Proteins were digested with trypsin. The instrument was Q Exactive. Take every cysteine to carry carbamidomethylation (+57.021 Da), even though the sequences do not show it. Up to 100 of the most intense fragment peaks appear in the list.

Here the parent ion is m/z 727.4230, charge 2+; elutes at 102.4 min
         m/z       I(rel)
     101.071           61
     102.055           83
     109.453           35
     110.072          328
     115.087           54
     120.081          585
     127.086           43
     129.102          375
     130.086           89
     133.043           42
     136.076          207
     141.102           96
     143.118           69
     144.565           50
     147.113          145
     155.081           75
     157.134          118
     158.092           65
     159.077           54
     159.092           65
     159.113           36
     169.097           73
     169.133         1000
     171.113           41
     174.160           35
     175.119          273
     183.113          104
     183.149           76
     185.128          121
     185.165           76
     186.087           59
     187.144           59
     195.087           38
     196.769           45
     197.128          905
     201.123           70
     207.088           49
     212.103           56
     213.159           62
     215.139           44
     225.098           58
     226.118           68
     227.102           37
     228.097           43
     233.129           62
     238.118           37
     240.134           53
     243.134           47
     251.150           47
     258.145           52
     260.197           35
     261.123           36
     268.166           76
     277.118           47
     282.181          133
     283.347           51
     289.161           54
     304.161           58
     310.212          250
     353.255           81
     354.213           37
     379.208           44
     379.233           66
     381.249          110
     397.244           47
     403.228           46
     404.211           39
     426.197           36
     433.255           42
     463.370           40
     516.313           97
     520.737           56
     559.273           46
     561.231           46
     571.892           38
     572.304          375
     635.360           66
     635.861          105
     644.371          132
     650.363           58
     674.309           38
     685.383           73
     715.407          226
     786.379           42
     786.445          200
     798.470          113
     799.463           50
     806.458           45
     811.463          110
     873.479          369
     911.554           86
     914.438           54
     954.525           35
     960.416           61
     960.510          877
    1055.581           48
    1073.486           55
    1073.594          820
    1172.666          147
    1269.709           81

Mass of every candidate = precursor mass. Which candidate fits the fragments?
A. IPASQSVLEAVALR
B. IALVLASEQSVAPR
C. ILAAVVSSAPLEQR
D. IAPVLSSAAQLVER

Answer: D

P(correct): 99%
Identified fragments: immonium Q 101.071; immonium E 102.055; a2 157.134; y1-NH3 158.092; y1 175.119; b2 185.128; internal APV 268.166; b3 282.181; y2 304.161; internal PVL 310.212; a4 353.255; b4 381.249; internal PVLS 397.244; y3 403.228; y4 516.313; y12 2+ 635.360; y5 644.371; y6 715.407; y7 786.445; y8 873.479; y9 960.510; y10-H2O 1055.581; y10 1073.594; y11 1172.666; y12 1269.709